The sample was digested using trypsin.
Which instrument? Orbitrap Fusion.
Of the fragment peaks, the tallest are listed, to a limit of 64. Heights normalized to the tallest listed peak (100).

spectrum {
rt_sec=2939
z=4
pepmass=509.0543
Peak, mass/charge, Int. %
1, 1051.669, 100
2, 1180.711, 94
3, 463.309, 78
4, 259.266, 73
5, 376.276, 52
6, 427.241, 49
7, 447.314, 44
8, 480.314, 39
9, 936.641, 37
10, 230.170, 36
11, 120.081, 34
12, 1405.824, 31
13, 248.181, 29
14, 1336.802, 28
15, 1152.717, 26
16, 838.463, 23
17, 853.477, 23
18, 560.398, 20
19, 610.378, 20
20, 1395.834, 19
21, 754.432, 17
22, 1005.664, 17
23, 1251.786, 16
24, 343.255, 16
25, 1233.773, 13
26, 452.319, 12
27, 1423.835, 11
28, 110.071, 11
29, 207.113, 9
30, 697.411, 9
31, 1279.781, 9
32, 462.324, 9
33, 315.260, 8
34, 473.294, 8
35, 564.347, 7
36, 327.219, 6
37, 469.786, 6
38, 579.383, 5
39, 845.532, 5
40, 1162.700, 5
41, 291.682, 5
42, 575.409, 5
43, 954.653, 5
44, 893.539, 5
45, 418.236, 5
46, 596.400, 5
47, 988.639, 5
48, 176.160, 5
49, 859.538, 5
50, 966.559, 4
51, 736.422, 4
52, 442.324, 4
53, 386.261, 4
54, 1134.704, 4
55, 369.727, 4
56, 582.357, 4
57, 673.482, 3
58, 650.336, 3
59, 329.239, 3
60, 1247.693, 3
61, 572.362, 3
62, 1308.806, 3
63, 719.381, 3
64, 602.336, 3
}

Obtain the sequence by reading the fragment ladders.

The precursor at m/z 509.0543, charge 4+, has a neutral mass of 2032.188 Da.

y ions read from the C-terminal end; the starting point is water plus a proton (19.018):
y1 376.276: +357.258 = K(+229.16)
y2 463.309: +87.033 = S
y3 610.378: +147.069 = F
y4 697.411: +87.033 = S
y5 754.432: +57.021 = G
What is left from the last y ion to MH+: 1278.76 = unidentified residues

b-ion series, N-terminus onward, starting at 1.007 (a proton):
b1 343.255: +342.248 = L/I with the terminal +229.16
b2 480.314: +137.059 = H
b3 579.383: +99.069 = V
b4 936.641: +357.258 = K(+229.16)
b5 1051.669: +115.028 = D
b6 1180.711: +129.042 = E
b7 1279.781: +99.070 = V
b8 1336.802: +57.021 = G
b9 1423.835: +87.033 = S
Going from the last b ion to the whole peptide (MH+ minus water): 591.35 = unidentified residues

The peptide comes out as (tmt)-IHVK(tmt)DEVGSFSK(tmt), calculated mass 2032.193 Da. The steps do not tell L from I, so the letters chosen there are not shown by the ladders.

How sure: confident, 99%
Fragment ions: b5 = 1051.669, b6 = 1180.711, y2 = 463.309, y1 = 376.276, b2 = 480.314, b4 = 936.641, tag ion = 230.170, immonium F = 120.081, b9-H2O = 1405.824, b8 = 1336.802, a6 = 1152.717, y3 = 610.378, a9 = 1395.834, y5 = 754.432, a7 = 1251.786, b1 = 343.255, a2 = 452.319, b9 = 1423.835, immonium H = 110.071, y4 = 697.411, b7 = 1279.781, a1 = 315.260, internal K(tmt)D = 473.294, b3 = 579.383, b6-H2O = 1162.700, y5-H2O = 736.422, internal VK(tmt)D = 572.362, a8 = 1308.806, internal K(tmt)DE = 602.336